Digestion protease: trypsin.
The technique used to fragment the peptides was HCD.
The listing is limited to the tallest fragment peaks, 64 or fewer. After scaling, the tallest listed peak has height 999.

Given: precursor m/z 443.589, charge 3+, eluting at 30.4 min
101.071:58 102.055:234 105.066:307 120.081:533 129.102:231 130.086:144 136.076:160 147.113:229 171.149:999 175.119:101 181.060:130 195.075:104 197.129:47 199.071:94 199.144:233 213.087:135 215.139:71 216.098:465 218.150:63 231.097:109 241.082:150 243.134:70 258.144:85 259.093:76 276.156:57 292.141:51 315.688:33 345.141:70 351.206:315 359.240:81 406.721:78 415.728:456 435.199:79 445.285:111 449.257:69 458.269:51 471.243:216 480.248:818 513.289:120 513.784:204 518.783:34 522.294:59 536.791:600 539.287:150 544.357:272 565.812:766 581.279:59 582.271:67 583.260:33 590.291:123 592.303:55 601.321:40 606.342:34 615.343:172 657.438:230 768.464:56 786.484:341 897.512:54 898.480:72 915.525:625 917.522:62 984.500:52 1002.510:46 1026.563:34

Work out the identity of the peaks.
m/z 147.113: y1
m/z 218.150: y2
m/z 445.285: y4
m/z 544.357: y5
m/z 657.438: y6
m/z 786.484: y7
m/z 915.525: y8
m/z 458.269: y8(2+)
m/z 522.294: y9(2+)
m/z 565.812: y10(2+)
m/z 615.343: y11(2+)
m/z 199.144: b2
m/z 129.102: y1-H2O
m/z 130.086: y1-NH3
m/z 768.464: y7-H2O
m/z 897.512: y8-H2O
m/z 449.257: y8-H2O(2+)
m/z 1026.563: y9-NH3
m/z 513.289: y9-H2O(2+)
m/z 513.784: y9-NH3(2+)
m/z 606.342: y11-H2O(2+)
m/z 171.149: a2
m/z 215.139: internal-EI-CO
m/z 216.098: internal-SQ
m/z 231.097: internal-EE-CO
m/z 241.082: internal-EE-H2O
m/z 243.134: internal-EI
m/z 259.093: internal-EE
m/z 345.141: internal-SQE
m/z 471.243: internal-EEIV
m/z 101.071: immonium Q
m/z 102.055: immonium E

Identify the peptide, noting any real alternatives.
VVSQEEIVRAAK
How sure: near certain

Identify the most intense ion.
The ion at m/z 171.149 is a2, corresponding to the first 2 residues (VV), charge 1+, minus CO.

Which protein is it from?
ATP-dependent translocase ABCB1 (ABCB1, P08183), residues 1139 to 1150.

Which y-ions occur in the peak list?
y1, y2, y4, y5, y6, y7, y8, y9, y10 and y11.

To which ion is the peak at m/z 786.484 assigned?
m/z 786.484: y7, the last 7 residues (EIVRAAK), charge 1+.